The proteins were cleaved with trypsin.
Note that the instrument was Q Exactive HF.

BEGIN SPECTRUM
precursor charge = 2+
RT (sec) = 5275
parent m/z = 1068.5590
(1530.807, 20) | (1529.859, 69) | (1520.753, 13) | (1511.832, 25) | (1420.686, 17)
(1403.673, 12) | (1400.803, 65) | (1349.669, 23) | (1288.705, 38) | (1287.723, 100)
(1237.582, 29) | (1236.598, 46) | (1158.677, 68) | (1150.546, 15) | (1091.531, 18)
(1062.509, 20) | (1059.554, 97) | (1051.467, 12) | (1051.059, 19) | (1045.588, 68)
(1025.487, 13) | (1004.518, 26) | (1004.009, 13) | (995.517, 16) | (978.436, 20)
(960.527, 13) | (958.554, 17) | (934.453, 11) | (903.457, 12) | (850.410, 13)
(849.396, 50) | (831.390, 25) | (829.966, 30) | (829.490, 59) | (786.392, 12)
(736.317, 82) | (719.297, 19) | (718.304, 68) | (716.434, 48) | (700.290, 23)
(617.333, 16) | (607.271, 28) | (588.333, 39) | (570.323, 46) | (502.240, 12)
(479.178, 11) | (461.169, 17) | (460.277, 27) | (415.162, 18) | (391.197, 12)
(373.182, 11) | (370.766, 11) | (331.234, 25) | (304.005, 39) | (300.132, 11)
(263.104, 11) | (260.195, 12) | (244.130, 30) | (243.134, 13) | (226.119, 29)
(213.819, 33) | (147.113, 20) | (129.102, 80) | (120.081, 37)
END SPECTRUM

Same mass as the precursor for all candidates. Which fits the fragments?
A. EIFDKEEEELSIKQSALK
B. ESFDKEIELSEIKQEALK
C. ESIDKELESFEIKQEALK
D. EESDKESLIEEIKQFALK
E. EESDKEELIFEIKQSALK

B

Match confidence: 0.99
Assigned peaks: 120.081 -> F immonium, 129.102 -> y1-H2O, 147.113 -> y1, 243.134 -> EI internal, 244.130 -> DK internal, 260.195 -> y2, 263.104 -> FD internal, 331.234 -> y3, 391.197 -> FDK internal, 460.277 -> y4, 461.169 -> b4-H2O, 479.178 -> b4, 570.323 -> y5-H2O, 588.333 -> y5, 607.271 -> b5, 716.434 -> y6, 718.304 -> b6-H2O, 719.297 -> b6-NH3, 736.317 -> b6, 831.390 -> b7-H2O, 849.396 -> b7, 903.457 -> b15++, 958.554 -> y8, 960.527 -> y16++, 978.436 -> b8, 995.517 -> b17++, 1045.588 -> y9, 1059.554 -> p-H2O++, 1091.531 -> b9, 1158.677 -> y10, 1287.723 -> y11, 1400.803 -> y12, 1403.673 -> b12-NH3, 1420.686 -> b12, 1511.832 -> y13-H2O, 1529.859 -> y13